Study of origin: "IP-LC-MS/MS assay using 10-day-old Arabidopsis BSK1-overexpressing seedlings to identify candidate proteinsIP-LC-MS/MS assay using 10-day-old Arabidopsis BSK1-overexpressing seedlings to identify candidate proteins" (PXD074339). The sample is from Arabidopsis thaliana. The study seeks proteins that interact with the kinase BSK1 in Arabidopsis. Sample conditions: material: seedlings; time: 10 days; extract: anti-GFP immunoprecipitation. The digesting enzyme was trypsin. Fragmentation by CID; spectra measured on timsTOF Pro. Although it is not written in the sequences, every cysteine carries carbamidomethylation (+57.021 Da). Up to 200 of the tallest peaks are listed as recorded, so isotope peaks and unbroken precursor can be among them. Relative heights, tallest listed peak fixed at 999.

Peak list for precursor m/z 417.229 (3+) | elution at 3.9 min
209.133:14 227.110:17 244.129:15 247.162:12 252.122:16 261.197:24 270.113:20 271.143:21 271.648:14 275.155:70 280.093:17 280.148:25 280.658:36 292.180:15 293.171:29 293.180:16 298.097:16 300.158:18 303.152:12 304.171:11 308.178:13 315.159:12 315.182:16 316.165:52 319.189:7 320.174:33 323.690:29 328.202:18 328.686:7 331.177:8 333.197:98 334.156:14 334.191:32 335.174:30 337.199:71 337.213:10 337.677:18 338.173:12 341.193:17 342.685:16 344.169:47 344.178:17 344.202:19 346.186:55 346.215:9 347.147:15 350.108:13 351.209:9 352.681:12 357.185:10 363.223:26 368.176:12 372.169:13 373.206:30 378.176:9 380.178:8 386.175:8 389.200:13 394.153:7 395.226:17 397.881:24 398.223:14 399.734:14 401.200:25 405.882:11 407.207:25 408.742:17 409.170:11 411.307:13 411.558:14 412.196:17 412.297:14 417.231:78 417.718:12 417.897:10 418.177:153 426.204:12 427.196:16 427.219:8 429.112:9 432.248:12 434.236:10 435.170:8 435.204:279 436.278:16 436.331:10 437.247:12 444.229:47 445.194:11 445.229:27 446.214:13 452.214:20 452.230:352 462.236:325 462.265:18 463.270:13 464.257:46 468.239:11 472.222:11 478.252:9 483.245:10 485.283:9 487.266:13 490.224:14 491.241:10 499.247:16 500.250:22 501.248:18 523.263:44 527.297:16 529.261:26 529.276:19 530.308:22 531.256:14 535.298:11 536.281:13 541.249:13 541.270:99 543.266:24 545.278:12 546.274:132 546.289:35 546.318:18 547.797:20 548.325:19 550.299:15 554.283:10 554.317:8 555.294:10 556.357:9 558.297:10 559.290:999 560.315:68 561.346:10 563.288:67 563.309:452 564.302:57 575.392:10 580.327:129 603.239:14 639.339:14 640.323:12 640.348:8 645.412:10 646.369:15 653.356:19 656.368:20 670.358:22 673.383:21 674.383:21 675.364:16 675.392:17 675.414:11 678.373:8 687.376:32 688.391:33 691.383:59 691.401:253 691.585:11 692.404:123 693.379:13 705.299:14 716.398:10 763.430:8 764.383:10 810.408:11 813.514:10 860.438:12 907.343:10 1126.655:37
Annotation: 271.143 = y5-H2O++; 280.148 = y5++; 292.180 = a2; 303.152 = b2-NH3; 315.182 = y3-H2O; 316.165 = y3-NH3; 320.174 = b2; 333.197 = y3; 337.199 = b5-H2O++; 344.202 = y6++; 399.734 = y7-NH3++; 407.207 = a3; 411.558 = p-NH3+++; 417.231 = p+++; 435.204 = b3; 444.229 = y4-H2O; 445.229 = y4-H2O iso1; 462.236 = y4; 529.276 = b9-H2O++; 541.270 = y5-H2O; 545.278 = b4-H2O; 546.274 = b4-NH3; 559.290 = y5; 563.288 = b4; 670.358 = y6-NH3; 673.383 = b5-H2O; 687.376 = y6; 691.383 = b5
Leading candidate: RYDKKPESAR [fairly high, 95%]
Modified residues: none | Formula: C53H88N18O17 | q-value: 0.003